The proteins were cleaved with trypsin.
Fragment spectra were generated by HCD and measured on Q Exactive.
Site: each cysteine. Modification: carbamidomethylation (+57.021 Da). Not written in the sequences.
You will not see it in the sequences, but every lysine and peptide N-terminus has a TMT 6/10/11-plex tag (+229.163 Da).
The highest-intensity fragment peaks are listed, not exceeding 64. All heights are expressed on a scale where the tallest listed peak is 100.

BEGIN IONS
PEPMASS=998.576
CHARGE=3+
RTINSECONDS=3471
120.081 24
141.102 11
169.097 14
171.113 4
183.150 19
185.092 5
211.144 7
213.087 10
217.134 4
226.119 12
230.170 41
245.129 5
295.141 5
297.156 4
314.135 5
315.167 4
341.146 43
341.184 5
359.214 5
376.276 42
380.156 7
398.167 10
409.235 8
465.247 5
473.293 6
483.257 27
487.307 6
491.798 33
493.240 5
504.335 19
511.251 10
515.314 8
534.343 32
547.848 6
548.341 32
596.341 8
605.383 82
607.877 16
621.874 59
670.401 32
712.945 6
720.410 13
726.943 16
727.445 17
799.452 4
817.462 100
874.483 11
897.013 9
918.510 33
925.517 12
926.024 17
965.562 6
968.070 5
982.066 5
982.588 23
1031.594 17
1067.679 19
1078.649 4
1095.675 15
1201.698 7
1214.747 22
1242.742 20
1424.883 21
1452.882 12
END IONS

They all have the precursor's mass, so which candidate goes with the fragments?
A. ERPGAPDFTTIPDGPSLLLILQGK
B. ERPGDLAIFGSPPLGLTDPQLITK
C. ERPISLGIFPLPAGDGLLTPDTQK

Answer: C

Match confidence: firm
Annotation: y1 (376.276), y2 (504.335), y3 (605.383), y4 (720.410), y5 (817.462), y5^2 (409.235), y6 (918.510), y7 (1031.594), y9 (1201.698), b1 (359.214), b2 (515.314), b7 (982.588), b7^2 (491.798), b8 (1095.675), b8^2 (548.341), b9 (1242.742), b9^2 (621.874), b10^2 (670.401), b11 (1452.882), b11^2 (726.943), b15^2 (897.013), b16^2 (925.517), b17^2 (982.066), y2-NH3 (487.307), y5-H2O (799.452), b7-NH3 (965.562), b8-NH3 (1078.649), a8 (1067.679), a9 (1214.747), a11 (1424.883), int. PA-CO (141.102), int. PA (169.097), int. LG (171.113), int. PI-CO (183.150), int. PD-CO (185.092), int. PI (211.144), int. PD (213.087), int. FP-CO (217.134), int. PAG (226.119), int. FP (245.129), int. TPD (314.135), int. PAGD (341.146), int. PAGDG (398.167), int. PAGDGL (511.251), imm(F) (120.081), intact tag (230.170), b11^2+i (727.445), b16^2+i (926.024)